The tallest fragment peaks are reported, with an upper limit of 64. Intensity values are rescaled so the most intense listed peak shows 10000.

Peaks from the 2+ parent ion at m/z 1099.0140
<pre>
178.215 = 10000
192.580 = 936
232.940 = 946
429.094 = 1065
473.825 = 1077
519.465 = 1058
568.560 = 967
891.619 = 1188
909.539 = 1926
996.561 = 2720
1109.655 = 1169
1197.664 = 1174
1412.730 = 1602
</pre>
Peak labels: {"909.539": "y7", "996.561": "y8", "1109.655": "y9", "1412.730": "y12"}
Suggested sequence: DYTGC[+57.0215]STSESLSPVK[+114.0429]QAPR [possible, 60%]

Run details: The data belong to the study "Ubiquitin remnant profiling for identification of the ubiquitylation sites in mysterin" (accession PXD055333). Organism: Homo sapiens. Sample conditions: strain: HEK293T; material: cells; genotype: mysterin RING finger and RZ finger mutant (H4014N/H4509A) overexpression; extract: K-ε-GG ubiquitin remnant peptide enrichment. Proteins were subjected to digestion with trypsin. Fragmentation by HCD; spectra measured on Orbitrap Fusion Lumos.